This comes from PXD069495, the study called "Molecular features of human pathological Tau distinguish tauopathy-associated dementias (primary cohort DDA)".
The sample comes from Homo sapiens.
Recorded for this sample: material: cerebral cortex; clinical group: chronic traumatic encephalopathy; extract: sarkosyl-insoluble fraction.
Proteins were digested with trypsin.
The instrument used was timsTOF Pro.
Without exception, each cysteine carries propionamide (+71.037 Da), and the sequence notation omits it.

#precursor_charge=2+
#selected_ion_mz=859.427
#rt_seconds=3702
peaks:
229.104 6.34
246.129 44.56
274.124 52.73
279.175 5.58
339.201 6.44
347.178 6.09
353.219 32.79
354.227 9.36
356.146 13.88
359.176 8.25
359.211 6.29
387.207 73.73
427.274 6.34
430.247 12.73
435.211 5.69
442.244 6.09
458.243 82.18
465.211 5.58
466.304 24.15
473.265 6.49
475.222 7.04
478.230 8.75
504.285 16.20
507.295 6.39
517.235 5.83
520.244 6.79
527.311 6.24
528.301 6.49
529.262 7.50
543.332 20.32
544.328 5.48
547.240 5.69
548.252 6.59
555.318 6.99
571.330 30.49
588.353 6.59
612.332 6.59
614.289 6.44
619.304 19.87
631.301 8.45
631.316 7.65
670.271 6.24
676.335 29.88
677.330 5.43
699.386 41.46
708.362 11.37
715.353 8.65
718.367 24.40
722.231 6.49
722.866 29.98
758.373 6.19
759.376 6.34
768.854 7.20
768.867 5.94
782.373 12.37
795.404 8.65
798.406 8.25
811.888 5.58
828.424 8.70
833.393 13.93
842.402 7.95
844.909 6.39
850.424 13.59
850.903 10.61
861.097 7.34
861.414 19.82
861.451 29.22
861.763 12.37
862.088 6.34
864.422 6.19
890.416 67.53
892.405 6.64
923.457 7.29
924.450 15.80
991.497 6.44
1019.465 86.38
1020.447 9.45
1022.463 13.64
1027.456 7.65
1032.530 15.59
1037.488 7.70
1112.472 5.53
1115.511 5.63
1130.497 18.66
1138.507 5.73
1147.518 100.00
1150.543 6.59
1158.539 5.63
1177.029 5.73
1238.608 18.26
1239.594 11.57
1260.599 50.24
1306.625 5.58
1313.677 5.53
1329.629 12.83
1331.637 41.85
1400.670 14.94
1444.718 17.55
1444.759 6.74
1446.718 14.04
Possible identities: {"CVIALQEGDVDTLDR": 0.99}
Mods: only the fixed ones; Elemental formula: C71H120N20O27S; Source protein: Catenin alpha-2 (CTNNA2, P26232); Position in protein: 524-538; Stretches of unproven order: C1-V2, T12-R15
Fragment ions: a2 (246.129), b2 (274.124), a3 (359.211), b3 (387.207), a4 (430.247), b4 (458.243), y4 (504.285), a5 (543.332), b5 (571.330), y5 (619.304), b6 (699.386), y6 (718.367), y13 2+ (722.866), b7 (828.424), y7 (833.393), precursor-H2O 2+ (850.424), precursor-NH3 2+ (850.903), y8 (890.416), y9 (1019.465), y10-NH3 (1130.497), y10 (1147.518), y11 (1260.599), y12 (1331.637), y13 (1444.718)